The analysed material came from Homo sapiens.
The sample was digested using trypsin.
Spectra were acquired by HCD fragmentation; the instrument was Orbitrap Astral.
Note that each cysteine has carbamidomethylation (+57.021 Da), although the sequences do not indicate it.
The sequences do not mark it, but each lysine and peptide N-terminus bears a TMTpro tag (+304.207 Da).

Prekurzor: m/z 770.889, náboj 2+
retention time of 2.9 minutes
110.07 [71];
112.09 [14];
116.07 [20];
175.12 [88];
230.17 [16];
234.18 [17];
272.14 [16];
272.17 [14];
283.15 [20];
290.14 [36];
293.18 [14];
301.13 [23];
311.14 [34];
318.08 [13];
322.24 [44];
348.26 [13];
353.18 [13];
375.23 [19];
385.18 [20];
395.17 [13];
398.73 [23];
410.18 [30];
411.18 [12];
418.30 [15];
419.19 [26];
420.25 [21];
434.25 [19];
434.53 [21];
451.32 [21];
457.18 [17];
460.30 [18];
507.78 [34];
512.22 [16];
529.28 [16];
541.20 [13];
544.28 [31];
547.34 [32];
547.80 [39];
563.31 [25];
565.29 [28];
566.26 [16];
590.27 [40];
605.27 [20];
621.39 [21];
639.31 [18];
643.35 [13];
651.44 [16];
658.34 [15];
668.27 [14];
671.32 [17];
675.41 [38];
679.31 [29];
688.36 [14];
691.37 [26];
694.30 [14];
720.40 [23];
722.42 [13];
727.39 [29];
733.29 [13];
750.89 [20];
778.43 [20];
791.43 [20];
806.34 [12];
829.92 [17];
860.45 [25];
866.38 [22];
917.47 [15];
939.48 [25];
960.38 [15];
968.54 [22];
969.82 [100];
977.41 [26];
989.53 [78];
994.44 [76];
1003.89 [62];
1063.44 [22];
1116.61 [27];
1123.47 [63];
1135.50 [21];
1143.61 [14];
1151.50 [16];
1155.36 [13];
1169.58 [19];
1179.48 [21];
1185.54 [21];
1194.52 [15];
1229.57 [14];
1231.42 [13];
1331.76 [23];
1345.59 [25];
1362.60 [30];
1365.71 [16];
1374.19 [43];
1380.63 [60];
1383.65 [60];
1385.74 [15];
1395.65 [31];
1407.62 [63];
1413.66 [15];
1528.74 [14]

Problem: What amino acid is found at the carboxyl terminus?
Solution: Arginine, written R.

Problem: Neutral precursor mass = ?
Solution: With 1.00728 as the proton mass, (m/z − 1.00728) × 2 = 1539.763 Da.

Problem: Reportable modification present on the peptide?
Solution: No, nothing to report.

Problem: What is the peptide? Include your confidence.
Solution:
- IEQHYFEDR	99%

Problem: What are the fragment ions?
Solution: imm H = 110.07; imm R-17 = 112.09; y1 = 175.12; y2-18 = 272.14; y2 = 290.14; int EQH = 395.17; b1 = 418.30; y3 = 419.19; b2 = 547.34; y4 = 566.26; b3 = 675.41; y6 = 866.38; y7-17 = 977.41; y7 = 994.44; y8 = 1123.47